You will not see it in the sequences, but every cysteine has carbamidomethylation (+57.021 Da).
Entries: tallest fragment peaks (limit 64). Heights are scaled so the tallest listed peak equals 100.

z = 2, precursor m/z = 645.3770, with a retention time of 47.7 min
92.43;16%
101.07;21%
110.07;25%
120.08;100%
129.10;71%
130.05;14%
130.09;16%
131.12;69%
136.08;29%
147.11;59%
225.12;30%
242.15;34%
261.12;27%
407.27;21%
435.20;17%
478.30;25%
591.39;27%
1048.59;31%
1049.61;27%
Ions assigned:
ion	m/z
y1+ +K	147.11
y3+ +FL	407.27
y4+ +A	478.30
y5+ +L	591.39
y9+	1048.59
b2+ +IQ	242.15
y1-H2O+	129.10
y1-NH3+	130.09
b2-NH3+	225.12
Q immonium	101.07
F immonium	120.08
Peptide call: IQDTQILAFLK, probability 99%
Modified residues: none
Theoretical neutral mass: 1288.7391 Da
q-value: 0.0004
Protein: DNA polymerase I (polA, P56105)
Residues: 422-432
Observed mass: 1288.739 Da
Order not fixed by the main ion series: I1-Q2, D3-I6, F9-L10

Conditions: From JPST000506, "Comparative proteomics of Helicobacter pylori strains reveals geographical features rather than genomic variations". Sample details: organism: Helicobacter pylori. Protease used: trypsin.